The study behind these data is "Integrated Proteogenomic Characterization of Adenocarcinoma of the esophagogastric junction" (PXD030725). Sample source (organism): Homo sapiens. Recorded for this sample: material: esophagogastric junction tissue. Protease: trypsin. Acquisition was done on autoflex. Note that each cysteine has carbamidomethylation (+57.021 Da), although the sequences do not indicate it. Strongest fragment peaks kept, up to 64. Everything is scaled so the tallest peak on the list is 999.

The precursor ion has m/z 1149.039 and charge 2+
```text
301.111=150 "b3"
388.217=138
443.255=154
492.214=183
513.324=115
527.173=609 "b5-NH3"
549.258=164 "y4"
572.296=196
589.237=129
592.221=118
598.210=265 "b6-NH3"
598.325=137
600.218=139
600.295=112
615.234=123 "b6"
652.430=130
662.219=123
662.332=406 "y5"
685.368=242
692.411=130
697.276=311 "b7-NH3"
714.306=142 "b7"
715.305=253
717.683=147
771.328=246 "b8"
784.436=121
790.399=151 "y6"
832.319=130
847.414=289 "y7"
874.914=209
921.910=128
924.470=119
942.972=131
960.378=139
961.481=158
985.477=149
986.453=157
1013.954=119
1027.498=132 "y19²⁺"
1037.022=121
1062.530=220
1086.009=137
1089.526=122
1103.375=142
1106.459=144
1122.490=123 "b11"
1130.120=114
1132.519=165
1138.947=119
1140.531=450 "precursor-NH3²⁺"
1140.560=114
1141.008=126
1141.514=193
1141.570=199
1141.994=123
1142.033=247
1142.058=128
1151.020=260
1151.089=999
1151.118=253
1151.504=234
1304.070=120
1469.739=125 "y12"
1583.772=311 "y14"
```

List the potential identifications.
QDGNEAVGGFFSQIGQLYMVH (99%)

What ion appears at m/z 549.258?
The annotation at m/z 549.258 is y4, which stands for the last 4 residues (YMVH), charge 1+.

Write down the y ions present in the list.
y4, y5, y6, y7, y12, y14 and y19.

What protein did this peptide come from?
Protein NipSnap homolog 2 (NIPSNAP2, O75323), residues 214 to 234.